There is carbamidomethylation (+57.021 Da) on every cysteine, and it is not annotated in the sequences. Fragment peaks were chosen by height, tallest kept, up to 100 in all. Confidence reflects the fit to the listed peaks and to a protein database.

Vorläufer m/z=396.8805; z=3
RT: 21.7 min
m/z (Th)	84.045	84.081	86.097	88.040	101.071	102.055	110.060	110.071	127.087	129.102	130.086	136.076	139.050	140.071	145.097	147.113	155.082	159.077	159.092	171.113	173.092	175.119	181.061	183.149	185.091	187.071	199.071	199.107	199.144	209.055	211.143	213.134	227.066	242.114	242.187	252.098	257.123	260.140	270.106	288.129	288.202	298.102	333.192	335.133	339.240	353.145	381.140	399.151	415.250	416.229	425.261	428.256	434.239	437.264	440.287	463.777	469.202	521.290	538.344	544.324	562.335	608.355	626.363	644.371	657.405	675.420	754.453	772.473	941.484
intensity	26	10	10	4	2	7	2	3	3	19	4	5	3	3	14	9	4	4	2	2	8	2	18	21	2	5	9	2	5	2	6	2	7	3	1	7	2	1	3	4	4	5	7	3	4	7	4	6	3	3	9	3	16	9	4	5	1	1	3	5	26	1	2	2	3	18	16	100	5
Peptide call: EDATPIKTWK
Posterior probability: 99%
Elemental formula: C54H85N13O17; Theoretical neutral mass: 1187.6186 Da; Precursor error: +0.9 ppm; Matched intensity: 73%; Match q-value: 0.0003; Source protein: Glutaminase A (SMACR_02525, A0A8S8ZQD4); Position in protein: 188-197; Protein's organism: Sordaria macrospora
What each peak is: 147.113 = y1, 333.192 = y2, 434.239 = y3, 562.335 = y4, 675.420 = y5, 772.473 = y6, 437.264 = y7++, 129.102 = y1-H2O, 130.086 = y1-NH3, 416.229 = y3-H2O, 544.324 = y4-H2O, 657.405 = y5-H2O, 428.256 = y7-H2O++, 463.777 = y8-H2O++, 521.290 = y9-H2O++, 227.066 = b2-H2O, 298.102 = b3-H2O, 399.151 = b4-H2O, 102.055 = a1, 145.097 = internal-AT-CO, 155.082 = internal-AT-H2O, 159.077 = internal-DA-CO, 171.113 = internal-TP-CO, 173.092 = internal-AT, 183.149 = internal-PI-CO, 187.071 = internal-DA, 199.107 = internal-TP, 211.143 = internal-PI, 242.187 = internal-IK, 339.240 = internal-PIK, 440.287 = internal-TPIK, 626.363 = internal-PIKTW, 84.045 = Imm-E-H2O, 84.081 = Imm-K-NH3, 86.097 = Imm-L/I, 88.040 = Imm-D, 159.092 = Imm-W

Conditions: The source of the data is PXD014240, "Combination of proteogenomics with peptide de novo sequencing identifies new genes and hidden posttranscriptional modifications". Source organism: Sordaria macrospora. Experimental condition: strain: R19027 (wild type); genotype: wild type; genome: PRJNA391581; material: mycelium; time: 7 days; medium: BMM liquid medium; method: trypsin digestion, pH 8. The protease used was trypsin.